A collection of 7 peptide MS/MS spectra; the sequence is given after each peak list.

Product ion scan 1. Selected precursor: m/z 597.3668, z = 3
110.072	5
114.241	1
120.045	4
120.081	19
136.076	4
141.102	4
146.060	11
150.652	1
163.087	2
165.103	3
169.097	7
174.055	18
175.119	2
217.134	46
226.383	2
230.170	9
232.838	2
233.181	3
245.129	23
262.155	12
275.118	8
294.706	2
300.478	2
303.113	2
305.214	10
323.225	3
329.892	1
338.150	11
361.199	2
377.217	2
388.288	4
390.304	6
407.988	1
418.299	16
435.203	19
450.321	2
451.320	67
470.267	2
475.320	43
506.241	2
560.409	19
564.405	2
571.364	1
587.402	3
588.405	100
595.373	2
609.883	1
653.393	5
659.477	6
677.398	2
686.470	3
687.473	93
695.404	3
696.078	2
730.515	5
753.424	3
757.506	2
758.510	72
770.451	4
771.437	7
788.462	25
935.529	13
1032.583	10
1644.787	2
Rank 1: (tmtpro)-LGIVAPFW(kyn)FK(tmtpro)
Match confidence: probable, 90%
Fragment assignments: imm(F) = 120.081, int AP-CO = 141.102, int AP = 169.097, int PF-CO = 217.134, int PF = 245.129, intact tag = 305.214, int FW(kyn) = 338.150, a1 = 390.304, b1 = 418.299, int PFW(kyn) = 435.203, y1 = 451.320, b2 = 475.320, int APFW(kyn) = 506.241, a3 = 560.409, b3 = 588.405, a4 = 659.477, b4 = 687.473, a5 = 730.515, b5 = 758.510, y3-H2O = 770.451, y3-NH3 = 771.437, y3 = 788.462, y4 = 935.529, y5 = 1032.583

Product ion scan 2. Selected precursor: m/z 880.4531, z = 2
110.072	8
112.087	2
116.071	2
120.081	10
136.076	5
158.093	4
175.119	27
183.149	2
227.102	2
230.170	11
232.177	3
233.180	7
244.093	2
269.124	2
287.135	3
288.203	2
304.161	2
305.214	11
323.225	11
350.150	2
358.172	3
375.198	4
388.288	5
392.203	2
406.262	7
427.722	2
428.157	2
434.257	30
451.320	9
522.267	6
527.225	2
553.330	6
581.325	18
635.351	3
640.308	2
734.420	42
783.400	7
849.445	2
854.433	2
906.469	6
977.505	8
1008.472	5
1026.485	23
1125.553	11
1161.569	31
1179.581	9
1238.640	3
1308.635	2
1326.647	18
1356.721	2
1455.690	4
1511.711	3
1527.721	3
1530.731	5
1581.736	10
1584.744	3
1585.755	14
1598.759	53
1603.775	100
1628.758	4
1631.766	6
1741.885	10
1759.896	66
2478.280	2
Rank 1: (tmtpro)-EFW(ox)AGDVIFAER
Match confidence: probable, 90%
Fragment assignments: imm(R-NH3) = 112.087, imm(F) = 120.081, y1-NH3 = 158.093, y1 = 175.119, int AGD = 244.093, y2-NH3 = 287.135, y2 = 304.161, intact tag = 305.214, int FW(ox) = 350.150, y3-NH3 = 358.172, y3 = 375.198, a1 = 406.262, b1 = 434.257, y4 = 522.267, a2 = 553.330, b2 = 581.325, y5 = 635.351, y6 = 734.420, b3 = 783.400, y7 = 849.445, b4 = 854.433, y8 = 906.469, y9 = 977.505, b6-H2O = 1008.472, b6 = 1026.485, b7 = 1125.553, y10-H2O = 1161.569, y10 = 1179.581, b8 = 1238.640, y11-H2O = 1308.635, y11 = 1326.647, parent = 1759.896

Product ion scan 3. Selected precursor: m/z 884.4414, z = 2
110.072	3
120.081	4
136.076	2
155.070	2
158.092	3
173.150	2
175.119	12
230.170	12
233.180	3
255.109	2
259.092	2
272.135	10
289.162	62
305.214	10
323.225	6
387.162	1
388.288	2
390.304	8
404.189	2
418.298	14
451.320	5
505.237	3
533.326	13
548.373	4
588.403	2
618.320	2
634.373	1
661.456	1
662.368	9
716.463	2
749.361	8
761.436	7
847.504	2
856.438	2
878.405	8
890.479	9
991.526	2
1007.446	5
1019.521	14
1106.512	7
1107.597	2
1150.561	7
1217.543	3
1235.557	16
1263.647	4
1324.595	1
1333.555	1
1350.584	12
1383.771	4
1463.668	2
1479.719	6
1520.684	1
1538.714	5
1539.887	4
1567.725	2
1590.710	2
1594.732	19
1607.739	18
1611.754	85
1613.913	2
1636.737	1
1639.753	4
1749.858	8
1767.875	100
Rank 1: (tmtpro)-IDEVEEMLTN(deam)NR
Match confidence: confident, 99%
Fragment assignments: y1-NH3 = 158.092, y1 = 175.119, int EE = 259.092, y2-NH3 = 272.135, y2 = 289.162, intact tag = 305.214, y3-NH3 = 387.162, a1 = 390.304, y3 = 404.189, b1 = 418.298, y4 = 505.237, b2 = 533.326, y5 = 618.320, a3 = 634.373, b3 = 662.368, y6 = 749.361, b4 = 761.436, y7 = 878.405, b5 = 890.479, a6 = 991.526, y8 = 1007.446, b6 = 1019.521, y9 = 1106.512, b7 = 1150.561, y10-H2O = 1217.543, y10 = 1235.557, b8 = 1263.647, y11-NH3 = 1333.555, y11 = 1350.584, b10 = 1479.719, parent = 1767.875

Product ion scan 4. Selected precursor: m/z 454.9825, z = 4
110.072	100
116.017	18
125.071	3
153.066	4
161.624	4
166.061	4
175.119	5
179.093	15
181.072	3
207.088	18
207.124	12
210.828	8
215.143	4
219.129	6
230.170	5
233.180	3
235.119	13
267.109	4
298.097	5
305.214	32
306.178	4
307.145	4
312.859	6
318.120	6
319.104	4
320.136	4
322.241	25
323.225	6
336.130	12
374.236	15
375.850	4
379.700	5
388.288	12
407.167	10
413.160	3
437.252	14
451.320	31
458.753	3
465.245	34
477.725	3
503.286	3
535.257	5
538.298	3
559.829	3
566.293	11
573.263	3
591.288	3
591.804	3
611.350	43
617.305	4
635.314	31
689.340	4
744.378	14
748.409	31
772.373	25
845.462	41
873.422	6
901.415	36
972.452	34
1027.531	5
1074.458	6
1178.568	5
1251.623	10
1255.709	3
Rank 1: (tmtpro)-C(cam)TS(-h2o)HEAPHC(cam)K(tmtpro)
Match confidence: probable, 90%
Fragment assignments: imm(H) = 110.072, int S(-h2o)H-CO = 179.093, int S(-h2o)H = 207.088, int PH-CO = 207.124, int PH = 235.119, int HE = 267.109, int HC(cam) = 298.097, intact tag = 305.214, y2++ = 306.178, int S(-h2o)HE-H2O = 318.120, int S(-h2o)HE = 336.130, int S(-h2o)HEA = 407.167, a1 = 437.252, y1 = 451.320, y5++ = 458.753, b1 = 465.245, b6-H2O++ = 477.725, b7++ = 535.257, a2 = 538.298, b2 = 566.293, y7++ = 591.804, y2 = 611.350, b3-H2O = 617.305, b3 = 635.314, a4 = 744.378, y3 = 748.409, b4 = 772.373, y4 = 845.462, a5 = 873.422, b5 = 901.415, b6 = 972.452, y6-H2O = 1027.531, y8 = 1251.623

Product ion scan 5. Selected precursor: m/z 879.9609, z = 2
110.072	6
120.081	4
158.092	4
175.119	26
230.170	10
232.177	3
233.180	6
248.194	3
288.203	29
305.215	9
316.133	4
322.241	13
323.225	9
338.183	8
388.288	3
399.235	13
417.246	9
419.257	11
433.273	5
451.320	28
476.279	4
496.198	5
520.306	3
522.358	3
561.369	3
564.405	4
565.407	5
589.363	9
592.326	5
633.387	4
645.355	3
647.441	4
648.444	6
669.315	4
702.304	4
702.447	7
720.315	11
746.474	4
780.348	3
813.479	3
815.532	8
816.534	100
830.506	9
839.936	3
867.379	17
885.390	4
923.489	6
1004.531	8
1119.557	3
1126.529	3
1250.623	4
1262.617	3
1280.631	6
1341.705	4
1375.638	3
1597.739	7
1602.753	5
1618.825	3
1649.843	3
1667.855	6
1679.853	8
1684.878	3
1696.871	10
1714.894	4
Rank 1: (tmtpro)-NTLLQSELDELR + an aluminium ion in place of three protons (+23.958 Da) (site open)
Match confidence: probable, 90%
Fragment assignments: y1-NH3 = 158.092, y1 = 175.119, y2 = 288.203, intact tag = 305.215, y3-H2O = 399.235, y3 = 417.246, b1 = 419.257, b2 = 520.306, b3 = 633.387, y5 = 669.315, b4 = 746.474, y6-H2O = 780.348, y7-H2O = 867.379, y7 = 885.390, y9 = 1126.529

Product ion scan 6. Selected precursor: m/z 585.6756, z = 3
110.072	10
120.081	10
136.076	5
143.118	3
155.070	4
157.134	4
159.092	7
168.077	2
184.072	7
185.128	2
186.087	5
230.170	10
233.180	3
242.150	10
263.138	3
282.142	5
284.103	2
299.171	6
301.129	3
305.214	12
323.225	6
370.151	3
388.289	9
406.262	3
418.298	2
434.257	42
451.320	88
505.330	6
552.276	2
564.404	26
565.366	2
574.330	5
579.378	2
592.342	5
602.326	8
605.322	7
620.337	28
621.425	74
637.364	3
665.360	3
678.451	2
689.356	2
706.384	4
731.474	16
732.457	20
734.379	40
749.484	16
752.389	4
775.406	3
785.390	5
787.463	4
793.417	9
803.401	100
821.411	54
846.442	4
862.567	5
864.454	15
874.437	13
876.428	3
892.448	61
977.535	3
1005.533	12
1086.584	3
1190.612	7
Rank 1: (tmtpro)-EWNSALQGLK(tmtpro) via the M+1 peak
Match confidence: confident, 99%
Fragment assignments: int AL-CO = 157.134, imm(W) = 159.092, int AL = 185.128, int QG = 186.087, int LQ = 242.150, int LQG = 299.171, int WN = 301.129, intact tag = 305.214, a1 = 406.262, b1 = 434.257, y1 = 451.320, y2 = 564.404, a2 = 592.342, b2-H2O = 602.326, b2 = 620.337, y3 = 621.425, a3 = 706.384, y4-H2O = 731.474, y4-NH3 = 732.457, b3 = 734.379, y4 = 749.484, a4 = 793.417, b4-H2O = 803.401, b4 = 821.411, y5 = 862.567, a5 = 864.454, b5-H2O = 874.437, b5 = 892.448, a6 = 977.535, b6 = 1005.533, b8 = 1190.612

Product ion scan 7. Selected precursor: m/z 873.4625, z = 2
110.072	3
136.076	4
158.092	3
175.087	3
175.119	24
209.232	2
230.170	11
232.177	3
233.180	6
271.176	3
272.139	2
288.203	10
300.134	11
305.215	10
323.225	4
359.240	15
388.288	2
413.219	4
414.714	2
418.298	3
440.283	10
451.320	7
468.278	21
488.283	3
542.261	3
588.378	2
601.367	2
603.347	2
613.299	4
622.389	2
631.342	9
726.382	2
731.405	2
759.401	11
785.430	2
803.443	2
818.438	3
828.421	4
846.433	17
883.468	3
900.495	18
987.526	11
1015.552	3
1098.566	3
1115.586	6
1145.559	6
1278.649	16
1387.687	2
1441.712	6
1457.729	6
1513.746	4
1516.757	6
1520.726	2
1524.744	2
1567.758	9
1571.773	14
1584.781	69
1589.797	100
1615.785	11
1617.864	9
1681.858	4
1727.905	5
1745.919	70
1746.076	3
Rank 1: (tmtpro)-YYQSPW(ox)IEAIR
Match confidence: probable, 90%
Fragment assignments: imm(Y) = 136.076, y1-NH3 = 158.092, y1 = 175.119, y2-NH3 = 271.176, y2 = 288.203, intact tag = 305.215, y3 = 359.240, int PW(ox)I = 413.219, a1 = 440.283, b1 = 468.278, y4 = 488.283, int PW(ox)IE = 542.261, y5 = 601.367, a2 = 603.347, int PW(ox)IEA = 613.299, b2 = 631.342, int PW(ox)IEAI = 726.382, a3 = 731.405, b3 = 759.401, y6-H2O = 785.430, y6 = 803.443, a4 = 818.438, b4-H2O = 828.421, b4 = 846.433, y7-NH3 = 883.468, y7 = 900.495, y8 = 987.526, y9-NH3 = 1098.566, y9 = 1115.586, b6 = 1145.559, y10 = 1278.649, b8 = 1387.687, parent = 1745.919

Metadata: The biological material was derived from Python bivittatus. Digest: trypsin. Data were collected on Q Exactive HF-X. Multiply charged fragments may be listed at their singly charged m/z, since the data were charge-deconvoluted.